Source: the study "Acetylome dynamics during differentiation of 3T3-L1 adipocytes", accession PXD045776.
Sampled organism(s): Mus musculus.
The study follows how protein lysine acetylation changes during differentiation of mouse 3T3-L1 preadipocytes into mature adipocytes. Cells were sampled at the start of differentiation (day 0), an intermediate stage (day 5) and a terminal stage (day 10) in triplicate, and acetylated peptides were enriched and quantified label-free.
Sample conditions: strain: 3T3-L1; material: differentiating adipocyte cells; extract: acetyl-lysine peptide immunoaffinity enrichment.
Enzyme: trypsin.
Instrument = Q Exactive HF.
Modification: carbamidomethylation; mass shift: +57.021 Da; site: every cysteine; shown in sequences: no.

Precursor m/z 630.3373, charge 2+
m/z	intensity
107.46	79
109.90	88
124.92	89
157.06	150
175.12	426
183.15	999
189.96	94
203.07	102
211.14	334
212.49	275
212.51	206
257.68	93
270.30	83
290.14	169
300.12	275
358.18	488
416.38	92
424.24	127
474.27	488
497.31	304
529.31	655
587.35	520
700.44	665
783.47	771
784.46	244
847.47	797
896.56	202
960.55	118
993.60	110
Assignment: SDPIM[Oxidation]LLK[Propionyl]DR [90%]
PTMs: oxidation on M5 and propionylation on K8; Elemental formula: C54H94N14O18S; Theoretical neutral mass: 1258.6591 Da; Precursor mass error: +0.7 ppm; Cleavages seen: 8 of 9; Species: Mus musculus; Measured neutral mass: 1258.660 Da; Order not fixed by the main ion series: S1-D2
Assigned peaks:
175.12 → y1
183.15 → internal PI-CO
203.07 → b2
211.14 → internal PI
290.14 → y2
300.12 → b3
358.18 → internal PIM[Oxidation]
424.24 → y6²⁺
474.27 → y3
497.31 → y8-CH4SO²⁺
529.31 → y8²⁺
587.35 → y4
700.44 → y5
783.47 → y6-CH4SO
847.47 → y6
960.55 → y7
993.60 → y8-CH4SO